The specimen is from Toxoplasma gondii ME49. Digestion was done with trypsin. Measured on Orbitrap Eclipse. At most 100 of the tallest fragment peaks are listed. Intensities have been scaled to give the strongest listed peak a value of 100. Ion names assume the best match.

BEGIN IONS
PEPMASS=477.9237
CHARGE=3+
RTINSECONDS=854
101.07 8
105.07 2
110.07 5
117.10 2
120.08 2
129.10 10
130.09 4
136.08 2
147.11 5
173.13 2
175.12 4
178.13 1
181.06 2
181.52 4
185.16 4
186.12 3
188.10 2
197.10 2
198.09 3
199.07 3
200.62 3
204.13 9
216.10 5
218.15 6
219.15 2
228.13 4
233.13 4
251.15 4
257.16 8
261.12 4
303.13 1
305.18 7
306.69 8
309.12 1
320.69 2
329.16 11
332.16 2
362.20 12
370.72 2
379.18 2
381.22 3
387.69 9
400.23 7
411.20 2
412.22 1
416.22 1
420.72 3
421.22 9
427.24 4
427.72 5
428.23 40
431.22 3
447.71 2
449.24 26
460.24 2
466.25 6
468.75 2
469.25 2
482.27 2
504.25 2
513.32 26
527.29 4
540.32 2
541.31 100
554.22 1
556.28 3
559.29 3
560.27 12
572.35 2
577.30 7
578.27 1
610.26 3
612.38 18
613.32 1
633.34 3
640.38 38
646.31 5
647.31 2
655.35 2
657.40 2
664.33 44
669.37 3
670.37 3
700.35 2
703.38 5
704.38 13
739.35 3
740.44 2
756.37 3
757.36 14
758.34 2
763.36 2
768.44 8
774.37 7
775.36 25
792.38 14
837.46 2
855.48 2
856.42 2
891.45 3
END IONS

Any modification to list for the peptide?
No modifications to list.

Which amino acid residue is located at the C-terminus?
It is lysine (K).

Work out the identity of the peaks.
147.11 y1
204.13 y2
305.18 y3
362.20 y4
449.24 y5
577.30 y6
664.33 y7
792.38 y8
891.45 y9
329.16 b3
428.23 b4
541.31 b5
640.38 b6
320.69 b6(2+)
768.44 b7
129.10 y1-H2O
130.09 y1-NH3
186.12 y2-H2O
431.22 y5-H2O
559.29 y6-H2O
560.27 y6-NH3
646.31 y7-H2O
647.31 y7-NH3
774.37 y8-H2O
775.36 y8-NH3
387.69 y8-H2O(2+)
197.10 b2-NH3
411.20 b4-NH3
837.46 b8-H2O
400.23 a4
513.32 a5
612.38 a6
740.44 a7
188.10 int(QS-CO)
198.09 int(QS-H2O)
216.10 int(QS)
228.13 int(VQ)
303.13 int(SQS)
101.07 immonium Q

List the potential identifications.
  GRDVIVQSQSGTGK: very high